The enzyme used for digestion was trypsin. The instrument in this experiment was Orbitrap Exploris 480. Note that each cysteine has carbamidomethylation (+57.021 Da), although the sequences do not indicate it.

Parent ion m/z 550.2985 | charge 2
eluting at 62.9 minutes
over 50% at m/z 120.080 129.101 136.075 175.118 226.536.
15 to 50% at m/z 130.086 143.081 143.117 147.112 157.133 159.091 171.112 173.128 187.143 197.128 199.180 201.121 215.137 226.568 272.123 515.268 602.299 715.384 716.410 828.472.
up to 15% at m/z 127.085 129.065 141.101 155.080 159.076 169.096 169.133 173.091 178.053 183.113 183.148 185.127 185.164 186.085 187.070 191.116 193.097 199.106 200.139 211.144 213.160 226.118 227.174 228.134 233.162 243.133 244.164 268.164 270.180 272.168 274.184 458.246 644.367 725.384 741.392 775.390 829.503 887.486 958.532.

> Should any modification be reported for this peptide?
No, there is none to report.

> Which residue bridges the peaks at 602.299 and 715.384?
Measured gap 113.085 versus residue mass 113.084: a match to leucine or isoleucine (L/I).

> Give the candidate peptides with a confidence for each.
#1 AAELLSGPWR, probability 0.99

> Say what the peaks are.
143.081: b2 | 159.091: immonium W | 175.118: y1 | 272.123: b3 | 458.246: y3 | 515.268: y4 | 602.299: y5 | 715.384: y6 | 828.472: y7

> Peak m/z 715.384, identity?
That peak, m/z 715.384, is y6: the last 6 residues (LSGPWR), charge 1+.

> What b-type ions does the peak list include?
b2 and b3.